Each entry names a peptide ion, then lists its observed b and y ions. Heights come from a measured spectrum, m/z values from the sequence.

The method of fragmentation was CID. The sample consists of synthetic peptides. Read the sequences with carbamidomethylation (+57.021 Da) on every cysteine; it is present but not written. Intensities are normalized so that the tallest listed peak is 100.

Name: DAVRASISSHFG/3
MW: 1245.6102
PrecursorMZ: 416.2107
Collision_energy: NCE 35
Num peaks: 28
187.071 17 b2
221.624 1 b4^2
223.108 53 y2
224.103 3 y4^2
257.143 2 b5^2
267.619 18 y5^2
286.140 8 b3
300.659 15 b6^2
324.161 13 y6^2
357.201 21 b7^2
360.167 5 y3
367.677 5 y7^2
400.717 9 b8^2
403.196 5 y8^2
442.241 2 b4
444.233 2 b9^2
447.199 12 y4
481.246 31 y9^2
512.762 5 b10^2
513.278 6 b5
530.780 100 y10^2
534.231 66 y5
566.299 5 y11^2
586.296 3 b11^2
600.310 18 b6
647.315 10 y6
713.394 7 b7
734.347 1 y7

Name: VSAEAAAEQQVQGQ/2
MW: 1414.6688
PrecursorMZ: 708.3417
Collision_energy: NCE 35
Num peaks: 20
258.145 8 b3
332.156 18 y3
387.187 8 b4
431.225 10 y4
458.225 11 b5
529.262 45 b6
559.283 24 y5
600.299 79 b7
687.342 100 y6
729.341 41 b8
816.385 58 y7
857.400 27 b9
887.422 77 y8
958.459 38 y9
985.458 14 b10
1029.496 35 y10
1084.527 72 b11
1158.539 10 y11
1212.585 4 b12
1269.607 61 b13

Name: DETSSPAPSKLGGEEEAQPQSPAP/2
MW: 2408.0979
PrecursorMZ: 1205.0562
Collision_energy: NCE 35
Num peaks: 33
371.193 6 y4
499.251 1 y5
596.304 73 y6
688.278 4 b7
724.362 6 y7
795.400 3 y8
861.421 4 y17^2
907.408 4 b18^2
924.442 3 y9
945.466 22 y19^2
988.982 9 y20^2
1000.458 4 b10
1019.964 6 b20^2
1032.498 3 y21^2
1053.485 4 y10
1063.480 24 b21^2
1083.021 5 y22^2
1112.006 2 b22^2
1113.542 10 b11
1147.525 81 b23^2
1170.564 4 b12
1182.527 2 y11
1239.549 2 y12
1296.570 8 y13
1356.628 6 b14
1409.654 3 y14
1485.670 5 b15
1537.749 2 y15
1614.713 6 b16
1685.750 14 b17
1721.834 11 y17
1813.809 100 b18
1910.861 1 b19

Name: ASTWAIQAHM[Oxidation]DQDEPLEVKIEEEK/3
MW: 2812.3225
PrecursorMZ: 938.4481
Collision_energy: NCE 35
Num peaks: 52
276.155 2 y2
405.198 2 y3
483.743 4 b9^2
502.269 2 y8^2
517.241 3 b5
534.241 4 y4
557.261 5 b10^2
558.811 2 y9^2
607.337 21 y10^2
614.774 2 b11^2
630.325 5 b6
647.325 7 y5
671.859 6 y11^2
729.372 5 y12^2
736.317 8 b13^2
758.383 3 b7
775.420 15 y6
793.401 7 y13^2
829.420 8 b8
849.365 7 b15^2
850.915 12 y14^2
874.488 100 y7
905.907 36 b16^2
924.433 10 y15^2
966.479 3 b9
970.428 4 b17^2
992.962 10 y16^2
1003.531 6 y8
1019.962 5 b18^2
1028.481 15 y17^2
1084.010 22 b19^2
1092.510 10 y18^2
1113.515 3 b10
1116.615 6 y9
1140.552 7 b20^2
1149.052 21 y19^2
1184.570 23 y20^2
1205.073 4 b21^2
1213.667 17 y10
1228.542 6 b11
1269.594 13 b22^2
1277.610 12 y21^2
1328.134 2 y22^2
1334.116 4 b23^2
1342.710 5 y11
1356.600 4 b12
1371.650 2 y23^2
1457.737 1 y12
1471.627 7 b13
1585.796 1 y13
1600.670 9 b14
1700.823 2 y14

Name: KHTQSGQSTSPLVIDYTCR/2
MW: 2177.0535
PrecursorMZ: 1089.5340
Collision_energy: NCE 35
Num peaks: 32
367.209 1 b3
436.197 3 y3
495.267 2 b4
582.299 4 b5
599.261 44 y4
639.321 2 b6
714.288 20 y5
767.379 5 b7
798.888 1 y14^2
827.372 27 y6
854.411 4 b8
926.440 11 y7
955.459 8 b9
956.957 3 y17^2
1025.487 100 y18^2
1039.524 4 y8
1042.491 15 b10
1136.577 36 y9
1223.609 23 y10
1252.628 5 b12
1324.657 10 y11
1351.696 16 b13
1411.689 20 y12
1464.781 12 b14
1539.747 3 y13
1579.807 28 b15
1596.769 11 y14
1683.801 8 y15
1742.871 2 b16
1811.859 9 y16
1843.918 1 b17
1912.907 14 y17

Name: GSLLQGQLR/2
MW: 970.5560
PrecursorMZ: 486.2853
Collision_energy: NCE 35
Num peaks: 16
175.119 14 y1
258.145 24 b3
288.203 18 y2
301.174 2 y5^2
357.716 20 y6^2
371.229 44 b4
414.259 32 y7^2
416.262 11 y3
457.775 36 y8^2
473.283 100 y4
499.287 20 b5
556.309 8 b6
601.342 95 y5
684.367 12 b7
714.426 31 y6
797.452 12 b8

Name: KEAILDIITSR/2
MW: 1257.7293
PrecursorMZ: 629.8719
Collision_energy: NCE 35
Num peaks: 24
258.145 15 b2
262.151 3 y2
329.182 6 b3
352.701 3 y6^2
363.199 13 y3
409.243 3 y7^2
442.266 19 b4
465.785 2 y8^2
476.283 33 y4
499.300 18 b9^2
501.303 2 y9^2
555.350 23 b5
565.824 2 y10^2
589.367 67 y5
670.377 29 b6
704.394 68 y6
783.461 9 b7
817.478 100 y7
896.545 8 b8
930.562 24 y8
997.593 7 b9
1001.599 82 y9
1084.625 2 b10
1130.642 69 y10

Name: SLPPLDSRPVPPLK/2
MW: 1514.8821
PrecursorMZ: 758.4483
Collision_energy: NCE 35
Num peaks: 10
454.302 5 y4
609.864 2 y11^2
650.424 2 y6
658.390 100 y12^2
685.396 1 b13^2
866.473 1 b8
893.557 7 y8
1062.594 7 b10
1218.720 3 y11
1315.773 2 y12

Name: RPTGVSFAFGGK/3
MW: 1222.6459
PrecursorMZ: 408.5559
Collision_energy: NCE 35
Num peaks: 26
147.113 12 y1
204.134 12 y2
240.134 7 y5^2
254.161 7 b2
256.153 17 b5^2
261.156 31 y3
299.669 46 b6^2
313.668 40 y6^2
355.209 10 b3
357.184 100 y7^2
373.203 61 b7^2
408.224 3 y4
412.230 8 b4
435.229 3 y9^2
479.261 58 y5
482.256 25 b9^2
485.753 10 y10^2
510.767 8 b10^2
511.299 61 b5
534.280 3 y11^2
539.277 12 b11^2
598.331 19 b6
626.330 25 y6
713.362 21 y7
745.399 7 b7
816.436 1 b8

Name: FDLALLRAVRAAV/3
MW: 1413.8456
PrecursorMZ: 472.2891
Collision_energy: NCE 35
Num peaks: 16
263.103 21 b2
371.738 3 y7^2
376.187 7 b3
415.250 6 b7^2
416.262 2 y4
428.280 18 y8^2
447.224 3 b4
450.769 7 b8^2
484.822 25 y9^2
520.340 36 y10^2
560.308 2 b5
576.882 100 y11^2
578.353 5 b10^2
586.367 4 y6
634.396 45 y12^2
649.391 4 b12^2

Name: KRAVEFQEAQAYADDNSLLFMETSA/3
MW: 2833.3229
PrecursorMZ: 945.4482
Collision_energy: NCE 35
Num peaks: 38
407.177 4 y4
430.243 5 b7^2
455.309 5 b4
494.764 7 b8^2
530.283 11 b9^2
538.218 7 y5
584.352 5 b5
594.312 11 b10^2
629.831 27 b11^2
685.286 19 y6
711.362 51 b12^2
731.420 5 b6
746.881 27 b13^2
798.370 14 y7
804.394 27 b14^2
859.478 19 b7
861.908 24 b15^2
911.454 18 y8
918.929 34 b16^2
962.445 9 b17^2
988.521 8 b8
998.486 22 y9
1018.987 19 b18^2
1059.558 5 b9
1075.529 100 b19^2
1112.529 7 y10
1149.063 86 b20^2
1187.617 7 b10
1214.584 54 b21^2
1227.556 7 y11
1258.654 4 b11
1279.105 73 b22^2
1329.629 47 b23^2
1342.583 8 y12
1353.621 3 y24^2
1413.620 12 y13
1576.684 7 y14
1647.721 7 y15

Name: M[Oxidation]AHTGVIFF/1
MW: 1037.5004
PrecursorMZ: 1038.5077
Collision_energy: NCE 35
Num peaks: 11
356.139 10 b3
457.186 14 b4
514.208 7 b5
525.307 2 y4
582.329 1 y5
613.276 60 b6
683.376 6 y6
726.360 94 b7
820.435 88 y7
873.429 100 b8
891.472 18 y8

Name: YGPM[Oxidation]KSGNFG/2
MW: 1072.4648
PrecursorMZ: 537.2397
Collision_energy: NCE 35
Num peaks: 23
221.092 2 b2
223.108 8 y2
297.141 2 b5^2
318.145 1 b3
337.151 1 y3
340.657 2 b6^2
369.168 1 b7^2
378.671 2 y7^2
394.172 2 y4
426.189 5 b8^2
427.197 100 y8^2
455.708 29 y9^2
465.180 15 b4
481.204 8 y5
499.724 69 b9^2
593.275 4 b5
609.299 10 y6
680.307 4 b6
737.329 3 b7
756.334 4 y7
851.372 11 b8
853.387 8 y8
910.409 4 y9

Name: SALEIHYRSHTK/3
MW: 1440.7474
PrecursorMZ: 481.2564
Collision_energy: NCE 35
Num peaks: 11
159.076 5 b2
272.160 2 b3
396.212 2 y6^2
401.203 2 b4
464.741 4 y7^2
521.283 13 y8^2
585.804 32 y9^2
597.804 2 b10^2
642.346 100 y10^2
648.328 2 b11^2
677.865 4 y11^2